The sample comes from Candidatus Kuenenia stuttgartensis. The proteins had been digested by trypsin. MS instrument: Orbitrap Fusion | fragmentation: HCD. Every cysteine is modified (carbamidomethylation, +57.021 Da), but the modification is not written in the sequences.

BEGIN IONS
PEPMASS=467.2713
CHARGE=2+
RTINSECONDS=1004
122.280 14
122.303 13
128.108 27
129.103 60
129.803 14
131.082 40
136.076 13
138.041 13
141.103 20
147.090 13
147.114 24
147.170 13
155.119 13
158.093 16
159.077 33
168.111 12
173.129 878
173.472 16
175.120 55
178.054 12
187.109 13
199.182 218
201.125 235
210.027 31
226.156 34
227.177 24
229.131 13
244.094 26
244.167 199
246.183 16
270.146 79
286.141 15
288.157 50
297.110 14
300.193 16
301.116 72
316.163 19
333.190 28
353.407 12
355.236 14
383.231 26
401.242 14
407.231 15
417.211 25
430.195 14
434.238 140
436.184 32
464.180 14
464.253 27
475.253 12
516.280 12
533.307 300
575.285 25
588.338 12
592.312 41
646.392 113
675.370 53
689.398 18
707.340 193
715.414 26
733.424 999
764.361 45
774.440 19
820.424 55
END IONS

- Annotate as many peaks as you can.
  y1 +R	175.12
y3 +SA	333.19
y4 +T	434.24
y5 +V	533.31
y6 +I	646.39
y7 +S	733.42
b2 +TV	201.13
b3 +S	288.16
b4 +I	401.24
y1-NH3	158.09
y2-NH3	229.13
y3-NH3	316.16
y4-NH3	417.21
y5-NH3	516.28
y7-H2O	715.41
b3-H2O	270.15
b4-H2O	383.23
a2	173.13
SA-CO internal	131.08
SA internal	159.08
VS internal	187.11
VSI internal	300.19

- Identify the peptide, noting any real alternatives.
  TVSIVTSAR [almost certain, 99%]

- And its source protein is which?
  S-layer protein (KsCSTR_09970, A0A6G7GLF5, Kuenenia stuttgartiensis), residues 1019 to 1027.